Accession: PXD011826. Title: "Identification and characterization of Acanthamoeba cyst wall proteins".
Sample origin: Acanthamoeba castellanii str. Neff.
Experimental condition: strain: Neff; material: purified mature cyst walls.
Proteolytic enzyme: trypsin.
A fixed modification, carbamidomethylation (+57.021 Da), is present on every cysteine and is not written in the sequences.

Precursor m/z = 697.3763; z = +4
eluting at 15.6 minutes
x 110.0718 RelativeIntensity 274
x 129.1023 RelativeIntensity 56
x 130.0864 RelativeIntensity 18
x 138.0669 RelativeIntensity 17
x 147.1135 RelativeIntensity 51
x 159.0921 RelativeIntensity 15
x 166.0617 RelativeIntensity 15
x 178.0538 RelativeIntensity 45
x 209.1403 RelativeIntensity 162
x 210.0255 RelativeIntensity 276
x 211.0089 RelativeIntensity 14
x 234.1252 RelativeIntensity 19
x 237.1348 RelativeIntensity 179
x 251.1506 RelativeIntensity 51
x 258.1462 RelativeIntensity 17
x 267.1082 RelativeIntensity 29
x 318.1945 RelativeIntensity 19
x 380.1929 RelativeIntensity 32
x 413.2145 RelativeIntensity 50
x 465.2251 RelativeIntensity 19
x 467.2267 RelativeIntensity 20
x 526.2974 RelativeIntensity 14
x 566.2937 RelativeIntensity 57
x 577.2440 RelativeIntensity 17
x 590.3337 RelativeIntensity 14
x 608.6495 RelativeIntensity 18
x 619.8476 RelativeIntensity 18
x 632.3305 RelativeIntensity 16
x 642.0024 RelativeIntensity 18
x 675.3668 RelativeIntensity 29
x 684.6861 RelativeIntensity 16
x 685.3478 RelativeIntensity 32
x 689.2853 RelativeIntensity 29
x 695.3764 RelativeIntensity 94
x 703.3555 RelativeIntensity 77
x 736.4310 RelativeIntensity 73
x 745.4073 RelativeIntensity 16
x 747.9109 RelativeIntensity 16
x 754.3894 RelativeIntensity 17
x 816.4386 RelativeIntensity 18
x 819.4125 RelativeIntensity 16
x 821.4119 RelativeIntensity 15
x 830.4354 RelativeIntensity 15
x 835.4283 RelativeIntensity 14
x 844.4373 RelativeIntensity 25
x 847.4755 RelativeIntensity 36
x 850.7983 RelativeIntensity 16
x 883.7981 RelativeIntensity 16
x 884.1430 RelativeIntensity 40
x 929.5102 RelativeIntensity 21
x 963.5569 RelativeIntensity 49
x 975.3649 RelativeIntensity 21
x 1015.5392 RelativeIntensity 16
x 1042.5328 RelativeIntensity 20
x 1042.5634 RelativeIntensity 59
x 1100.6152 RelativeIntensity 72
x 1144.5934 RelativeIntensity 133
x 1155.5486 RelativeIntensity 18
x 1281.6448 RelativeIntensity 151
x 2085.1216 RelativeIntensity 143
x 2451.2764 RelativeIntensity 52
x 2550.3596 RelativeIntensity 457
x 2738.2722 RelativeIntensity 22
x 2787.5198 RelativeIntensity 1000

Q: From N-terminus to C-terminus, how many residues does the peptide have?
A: The peptide has 23 residues.

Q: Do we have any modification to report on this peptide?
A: Modifications to report: none.

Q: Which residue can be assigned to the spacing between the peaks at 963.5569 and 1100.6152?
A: The gap comes to 137.0583. The residue that fits is histidine (H), residue mass 137.0589.

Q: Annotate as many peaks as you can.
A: y21 (2550.3596) | imm H (110.0718) | b2 (237.1348) | a2 (209.1403) | y17+++ (695.3764) | b6 (703.3555) | y6 (736.4310) | y9 (1100.6152) | y17++ (1042.5634) | b5 (566.2937) | y1-H2O (129.1023) | y20 (2451.2764) | y1 (147.1135) | internal IH (251.1506) | y3 (413.2145) | y8 (963.5569) | y7-NH3 (847.4755) | b6-H2O (685.3478) | internal IHE (380.1929) | internal EH (267.1082) | y15++ (929.5102) | b9 (1042.5328) | internal VTEH (467.2267) | b3-H2O (318.1945) | b8++ (465.2251) | y13++ (816.4386) | y1-NH3 (130.0864) | b15+++ (608.6495) | y2-H2O (258.1462) | b19+++ (754.3894) | y12++ (747.9109) | y22+++ (883.7981) | y21+++ (850.7983) | b14-NH3++ (835.4283) | y4 (526.2974)

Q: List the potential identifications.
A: {"HVVTEHPEIIHKEHHVQPIIHEK": "99%"}